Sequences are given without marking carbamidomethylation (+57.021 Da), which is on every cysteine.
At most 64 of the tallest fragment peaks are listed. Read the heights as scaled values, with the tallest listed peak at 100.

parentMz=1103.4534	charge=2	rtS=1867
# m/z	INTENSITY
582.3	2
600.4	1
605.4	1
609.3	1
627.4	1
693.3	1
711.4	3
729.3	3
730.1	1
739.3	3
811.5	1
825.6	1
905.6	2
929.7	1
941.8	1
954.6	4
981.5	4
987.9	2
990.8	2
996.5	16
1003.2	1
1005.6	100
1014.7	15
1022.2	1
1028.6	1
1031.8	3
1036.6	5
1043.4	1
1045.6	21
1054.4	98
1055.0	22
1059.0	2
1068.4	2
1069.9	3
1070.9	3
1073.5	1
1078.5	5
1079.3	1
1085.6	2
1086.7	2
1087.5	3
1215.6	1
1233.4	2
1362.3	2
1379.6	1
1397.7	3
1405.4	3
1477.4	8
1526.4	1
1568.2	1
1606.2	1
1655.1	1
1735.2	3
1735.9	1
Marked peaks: y6 729.3, b11 1233.4, b13 1477.4, b13²⁺ 739.3, y6-H2O 711.4, y17-H3PO4²⁺ 954.6, y18-H2O²⁺ 1059.0, b10-H3PO4 1022.2, b18-H3PO4²⁺ 981.5, precursor-H3PO4²⁺ 1054.4
Best candidate: AERGGS[Phospho]S[Phospho]GEELEDEEPVKK, 99%
Theoretical neutral mass: 2204.8876 Da; Precursor error: +2.1 ppm; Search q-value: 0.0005; Protein match: Hepatoma-derived growth factor-related protein 2 (Hdgfl2, Q3UMU9); Protein positions: 361-379; Residues whose order the peaks leave open: A1-L11, E12-D13, E14-K19

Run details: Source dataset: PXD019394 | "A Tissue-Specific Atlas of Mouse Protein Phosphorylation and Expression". Taxon: Mus musculus. Experimental condition: run type: fraction series; material: testis; extract: phosphopeptides, SCX-IMAC enrichment; fraction: 11. Digestion of the proteins employed trypsin. Precursors were fragmented using CID; instrument: LTQ Orbitrap. Fragment m/z values are accurate only to about 0.5.